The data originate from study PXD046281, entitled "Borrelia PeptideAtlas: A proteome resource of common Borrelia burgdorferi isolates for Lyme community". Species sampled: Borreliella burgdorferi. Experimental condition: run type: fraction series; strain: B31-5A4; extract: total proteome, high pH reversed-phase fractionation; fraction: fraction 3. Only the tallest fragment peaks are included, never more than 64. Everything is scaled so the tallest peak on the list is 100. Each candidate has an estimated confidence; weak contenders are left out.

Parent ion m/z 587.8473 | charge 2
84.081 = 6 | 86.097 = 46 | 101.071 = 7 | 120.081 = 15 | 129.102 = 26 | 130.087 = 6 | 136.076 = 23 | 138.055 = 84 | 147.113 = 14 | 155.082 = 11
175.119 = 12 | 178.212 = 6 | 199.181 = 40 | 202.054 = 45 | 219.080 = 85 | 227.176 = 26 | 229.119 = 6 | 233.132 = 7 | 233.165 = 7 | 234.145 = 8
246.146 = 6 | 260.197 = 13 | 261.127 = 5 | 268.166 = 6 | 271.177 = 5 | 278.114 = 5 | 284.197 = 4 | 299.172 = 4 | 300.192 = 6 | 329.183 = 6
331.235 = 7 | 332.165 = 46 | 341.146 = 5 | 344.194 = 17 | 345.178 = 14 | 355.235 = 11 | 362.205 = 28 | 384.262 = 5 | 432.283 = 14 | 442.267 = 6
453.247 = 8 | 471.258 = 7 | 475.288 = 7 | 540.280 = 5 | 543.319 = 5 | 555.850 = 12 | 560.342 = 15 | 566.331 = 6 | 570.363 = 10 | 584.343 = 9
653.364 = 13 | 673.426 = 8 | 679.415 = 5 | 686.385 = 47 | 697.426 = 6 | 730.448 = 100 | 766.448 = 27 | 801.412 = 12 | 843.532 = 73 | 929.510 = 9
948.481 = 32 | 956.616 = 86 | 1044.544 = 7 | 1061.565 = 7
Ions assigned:
84.081 immonium K-NH3
86.097 immonium L/I
101.071 immonium Q
129.102 y1-H2O
130.087 y1-NH3
147.113 y1
155.082 b2-CH4SO
199.181 internal-LL-CO
219.080 b2
227.176 internal-LL
233.132 internal-M[Oxidation]L-CO
260.197 y2
261.127 internal-M[Oxidation]L
268.166 b3-CH4SO
284.197 internal-LLG
299.172 internal-GIQ
331.235 y3
332.165 b3
432.283 y4
543.319 y5-NH3
555.850 parent-CH4SO++
560.342 y5
673.426 y6
679.415 b7-CH4SO
730.448 y7
843.532 y8
956.616 y9
Peptide call: AM[Oxidation]LLGIQTALK
Confidence in the match: 99%
PTMs: oxidation on M2
Formula: C52H95N13O15S
Mass error: +0.8 ppm
Neutral mass: 1173.680 Da
Order taken from the database: A1-M2